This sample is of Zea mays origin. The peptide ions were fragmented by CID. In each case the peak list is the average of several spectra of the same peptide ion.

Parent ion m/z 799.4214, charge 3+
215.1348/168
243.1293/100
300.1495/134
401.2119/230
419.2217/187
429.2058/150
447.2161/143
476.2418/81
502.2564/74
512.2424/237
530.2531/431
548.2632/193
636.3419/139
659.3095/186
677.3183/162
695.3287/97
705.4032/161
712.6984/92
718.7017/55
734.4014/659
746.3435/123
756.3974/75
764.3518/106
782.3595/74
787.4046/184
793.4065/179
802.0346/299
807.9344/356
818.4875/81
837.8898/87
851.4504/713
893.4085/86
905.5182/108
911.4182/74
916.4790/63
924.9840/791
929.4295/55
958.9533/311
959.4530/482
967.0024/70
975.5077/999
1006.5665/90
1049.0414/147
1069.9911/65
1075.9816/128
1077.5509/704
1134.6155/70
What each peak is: {"y7+": 705.4032, "y8+ +I": 818.4875, "y9+ +S": 905.5182, "y10+ +T": 1006.5665, "y11+ +Q": 1134.6155, "y12++ +H": 636.3419, "y14++ +PV": 734.4014, "y15++ +F": 807.9344, "y16++ +S": 851.4504, "y17++ +F": 924.9840, "y18++ +T": 975.5077, "y19++ +F": 1049.0414, "y20++ +G": 1077.5509, "y20+++": 718.7017, "y21+++ +L": 756.3974, "b2+ +EL": 243.1293, "b3+ +G": 300.1495, "b4+ +F": 447.2161, "b5+ +T": 548.2632, "b6+ +F": 695.3287, "b7+ +S": 782.3595, "b8+ +F": 929.4295, "y17-NH3++": 916.4790, "y18-NH3++": 967.0024, "b4-H2O+": 429.2058, "b5-H2O+": 530.2531, "b6-H2O+": 677.3183, "b7-H2O+": 764.3518, "b8-H2O+": 911.4182, "a2+": 215.1348, "a4+": 419.2217, "precursor-H2O+++": 793.4065}
Suggested sequence: ELGFTFSFPVHQTSISSGTLIK
Estimated probability: 0.99
Monoisotopic mass: 2395.2424 Da
Bonds covered: 14 of 21
Order not fixed by the main ion series: P9-V10, S16-K22